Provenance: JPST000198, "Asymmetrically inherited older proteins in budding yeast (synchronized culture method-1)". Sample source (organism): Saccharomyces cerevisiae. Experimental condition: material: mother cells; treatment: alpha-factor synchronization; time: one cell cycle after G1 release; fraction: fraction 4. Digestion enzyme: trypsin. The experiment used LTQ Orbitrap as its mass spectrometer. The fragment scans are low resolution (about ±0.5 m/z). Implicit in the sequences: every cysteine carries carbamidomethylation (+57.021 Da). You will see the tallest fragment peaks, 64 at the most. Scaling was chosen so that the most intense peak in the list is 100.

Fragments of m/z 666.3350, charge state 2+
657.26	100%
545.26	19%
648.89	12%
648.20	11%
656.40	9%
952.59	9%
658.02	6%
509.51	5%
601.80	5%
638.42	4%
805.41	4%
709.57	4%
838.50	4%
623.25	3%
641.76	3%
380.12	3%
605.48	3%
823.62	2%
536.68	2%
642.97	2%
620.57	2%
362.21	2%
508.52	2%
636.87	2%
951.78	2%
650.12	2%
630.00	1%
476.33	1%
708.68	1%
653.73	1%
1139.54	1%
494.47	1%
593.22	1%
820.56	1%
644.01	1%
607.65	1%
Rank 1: EIHNEAESQLR[Label:13C(6)]
Match confidence: 99%
Alternatives: -
PTMs: a heavy SILAC label on R11; Monoisotopic mass: 1330.6573 Da; Mass error: -1.4 ppm; Matched intensity: 72%; Protein: Fatty acid synthase subunit alpha (FAS2, P19097); Position in protein: 1492-1502; Species: Saccharomyces cerevisiae; Precursor neutral mass: 1330.655 Da; Order not shown by the fragments: S8-R11
Ion assignments: b3-H2O (362.21); b3 (380.12); y4 (509.51); y9++ (545.26); y10++ (601.80); b5-H2O (605.48); y5-H2O (620.57); b5 (623.25); y5 (638.42); p-H2O++ (657.26); y6 (709.57); b7-H2O (805.41); b7 (823.62); y7 (838.50); y8 (952.59)